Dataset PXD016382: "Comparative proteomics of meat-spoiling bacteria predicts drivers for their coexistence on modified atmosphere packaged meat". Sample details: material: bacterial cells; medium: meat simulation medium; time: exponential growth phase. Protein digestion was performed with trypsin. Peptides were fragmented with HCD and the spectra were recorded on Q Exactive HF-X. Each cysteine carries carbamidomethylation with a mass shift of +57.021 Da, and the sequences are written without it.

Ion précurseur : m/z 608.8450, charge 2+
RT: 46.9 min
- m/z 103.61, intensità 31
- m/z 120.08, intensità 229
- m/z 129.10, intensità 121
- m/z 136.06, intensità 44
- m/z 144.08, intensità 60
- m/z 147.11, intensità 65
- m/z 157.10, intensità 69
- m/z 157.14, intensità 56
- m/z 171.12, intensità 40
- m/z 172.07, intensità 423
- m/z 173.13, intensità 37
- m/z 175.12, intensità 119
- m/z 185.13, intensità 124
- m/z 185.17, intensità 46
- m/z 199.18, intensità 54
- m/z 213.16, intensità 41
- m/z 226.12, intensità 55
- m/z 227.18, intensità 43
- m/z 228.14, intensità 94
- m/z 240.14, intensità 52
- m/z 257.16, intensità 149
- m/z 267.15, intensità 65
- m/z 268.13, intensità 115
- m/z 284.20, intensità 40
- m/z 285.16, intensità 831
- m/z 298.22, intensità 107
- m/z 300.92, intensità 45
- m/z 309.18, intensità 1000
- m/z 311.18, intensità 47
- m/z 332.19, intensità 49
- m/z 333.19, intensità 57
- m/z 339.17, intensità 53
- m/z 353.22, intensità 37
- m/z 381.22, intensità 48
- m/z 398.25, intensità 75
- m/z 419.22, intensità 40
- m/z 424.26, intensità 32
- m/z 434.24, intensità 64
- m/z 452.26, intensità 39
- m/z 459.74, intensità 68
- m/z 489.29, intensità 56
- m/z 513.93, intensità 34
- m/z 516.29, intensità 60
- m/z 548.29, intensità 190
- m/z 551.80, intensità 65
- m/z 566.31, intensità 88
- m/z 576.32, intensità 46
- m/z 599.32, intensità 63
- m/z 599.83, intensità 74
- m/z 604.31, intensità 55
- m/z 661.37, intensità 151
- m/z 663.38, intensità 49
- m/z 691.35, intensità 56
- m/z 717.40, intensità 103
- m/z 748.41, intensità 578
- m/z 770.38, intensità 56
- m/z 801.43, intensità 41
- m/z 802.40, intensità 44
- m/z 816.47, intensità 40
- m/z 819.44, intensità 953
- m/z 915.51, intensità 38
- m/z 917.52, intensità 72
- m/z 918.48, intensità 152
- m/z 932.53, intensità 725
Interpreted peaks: 175.12 y1+ +R, 434.24 y4+ +STA, 548.29 y5+ +N, 661.37 y6+ +L, 748.41 y7+ +S, 819.44 y8+ +A, 932.53 y9+ +L, 172.07 b2+ +NG, 285.16 b3+ +L, 398.25 b4+ +L, 801.43 y8-H2O+, 267.15 b3-H2O+, 268.13 b3-NH3+, 381.22 b4-NH3+, 452.26 b5-NH3+, 144.08 a2+, 257.16 a3+, 157.14 internal LA-CO, 171.12 internal GL, 185.13 internal LA, 199.18 internal LL-CO, 227.18 internal LL, 228.14 internal LN, 284.20 internal GLL, 298.22 internal LLA
Sequences that fit:
1) NGLLASLNSTAR - 99%
Molecular formula: C50H89N17O18; Monoisotopic mass: 1215.6571 Da; Precursor error: +15.0 ppm; Explained intensity: 61%; Order not shown by the fragments: N1-G2, S9-A11